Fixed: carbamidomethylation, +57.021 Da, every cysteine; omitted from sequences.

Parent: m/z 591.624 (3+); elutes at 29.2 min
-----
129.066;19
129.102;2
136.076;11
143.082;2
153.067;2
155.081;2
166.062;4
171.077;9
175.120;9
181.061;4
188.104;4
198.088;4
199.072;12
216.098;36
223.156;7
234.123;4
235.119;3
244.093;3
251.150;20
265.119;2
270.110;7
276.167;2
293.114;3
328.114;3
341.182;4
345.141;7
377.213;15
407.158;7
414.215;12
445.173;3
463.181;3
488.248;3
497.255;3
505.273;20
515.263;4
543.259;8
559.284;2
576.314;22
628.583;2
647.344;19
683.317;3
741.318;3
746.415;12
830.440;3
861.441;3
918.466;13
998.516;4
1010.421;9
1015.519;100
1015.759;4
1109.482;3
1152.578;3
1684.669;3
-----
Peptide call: TNEYLHPGDVAAQTTR
Reliability: high
PTMs: none | Matched intensity: 83% | Bonds covered: 13 of 15 | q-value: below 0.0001 | Measured neutral mass: 1771.850 Da | Order not fixed by the main ion series: T1-N2, Y4-L5
Ion assignments:
immonium Y: 136.076
internal AA: 143.082
internal PG: 155.081
y1: 175.120
a2: 188.104
b2-H2O: 198.088
b2-NH3: 199.072
b2: 216.098
internal LH-CO: 223.156
internal HP: 235.119
internal NE: 244.093
internal LH: 251.150
internal EY-CO: 265.119
internal PGD: 270.110
y2: 276.167
internal EY: 293.114
b3-NH3: 328.114
b3: 345.141
y3: 377.213
internal NEY: 407.158
internal YLH: 414.215
y4-NH3: 488.248
y4: 505.273
internal EYLH: 543.259
y5-NH3: 559.284
y5: 576.314
y6: 647.344
b6-NH3: 741.318
y7: 746.415
y8: 861.441
y9: 918.466
b9-NH3: 1010.421
y10: 1015.519
b10-NH3: 1109.482
y11: 1152.578

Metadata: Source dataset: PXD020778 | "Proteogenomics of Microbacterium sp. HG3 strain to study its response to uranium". Sample organism: Microbacterium sp. Conditions of this sample: strain: HG3. Digestion enzyme: trypsin. The instrument was Q Exactive HF.